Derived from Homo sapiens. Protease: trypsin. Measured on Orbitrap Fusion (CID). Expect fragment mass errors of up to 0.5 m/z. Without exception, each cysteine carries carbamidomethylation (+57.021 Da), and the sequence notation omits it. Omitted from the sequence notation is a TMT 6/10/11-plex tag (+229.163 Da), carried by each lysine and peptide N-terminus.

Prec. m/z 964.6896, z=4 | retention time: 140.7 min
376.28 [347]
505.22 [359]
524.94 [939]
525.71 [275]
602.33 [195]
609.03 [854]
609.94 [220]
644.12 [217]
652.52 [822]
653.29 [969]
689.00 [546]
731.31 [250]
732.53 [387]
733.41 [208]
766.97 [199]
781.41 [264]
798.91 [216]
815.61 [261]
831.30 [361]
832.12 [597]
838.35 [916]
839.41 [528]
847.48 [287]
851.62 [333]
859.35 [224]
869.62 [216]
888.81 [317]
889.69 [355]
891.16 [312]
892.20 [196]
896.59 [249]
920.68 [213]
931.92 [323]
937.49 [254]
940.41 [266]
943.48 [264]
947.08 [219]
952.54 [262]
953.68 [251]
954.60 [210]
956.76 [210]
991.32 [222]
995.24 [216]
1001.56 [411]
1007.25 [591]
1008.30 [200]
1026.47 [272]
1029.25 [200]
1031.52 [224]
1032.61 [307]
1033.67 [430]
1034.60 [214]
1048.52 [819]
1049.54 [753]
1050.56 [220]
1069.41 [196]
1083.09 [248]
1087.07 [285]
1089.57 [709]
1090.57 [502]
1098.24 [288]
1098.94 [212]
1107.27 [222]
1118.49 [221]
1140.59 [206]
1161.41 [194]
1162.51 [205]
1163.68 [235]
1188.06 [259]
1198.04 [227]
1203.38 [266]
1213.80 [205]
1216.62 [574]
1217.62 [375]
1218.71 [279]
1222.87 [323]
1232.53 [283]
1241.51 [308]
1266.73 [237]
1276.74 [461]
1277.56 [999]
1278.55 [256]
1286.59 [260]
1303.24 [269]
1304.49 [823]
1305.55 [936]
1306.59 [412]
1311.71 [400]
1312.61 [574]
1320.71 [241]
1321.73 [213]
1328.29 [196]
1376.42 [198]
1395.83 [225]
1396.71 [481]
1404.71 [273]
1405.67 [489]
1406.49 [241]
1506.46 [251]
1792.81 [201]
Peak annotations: [(376.28, "y1"), (505.22, "y2"), (652.52, "y3"), (781.41, "y4"), (838.35, "y5"), (1048.52, "y7"), (524.94, "y7(2+)"), (1216.62, "y9"), (609.03, "y9(2+)"), (689.00, "y10(2+)"), (732.53, "y11(2+)"), (888.81, "y14(2+)"), (1162.51, "y18(2+)"), (1276.74, "y20(2+)"), (731.31, "b4"), (1203.38, "b8"), (1304.49, "b9"), (1098.24, "b16(2+)"), (1320.71, "b20(2+)"), (1404.71, "b22(2+)"), (1286.59, "b9-H2O"), (1188.06, "b18-H2O(2+)"), (1311.71, "b20-H2O(2+)"), (1031.52, "y7-NH3 or b15-H2O(2+)"), (839.41, "y5 iso1"), (1217.62, "y9 iso1")]
Assignment: VCELDENNTPMCVCQDPTSCPAPIGEFEK
P(correct): 99%
Other candidates: none
PTMs: only the fixed ones
Molecular formula: C155[13C]8H257N39[15N]2O56S5
Theoretical neutral mass: 3854.7336 Da
Precursor error: -1.1 ppm
From protein: SPARC (SPARC, P09486)
Residues: 82-110
Species: Homo sapiens
Residues whose order the peaks leave open: V1-L4, D5-N8, P10-M11, C12-Q15, P17-T18, P21-A22, P23-I24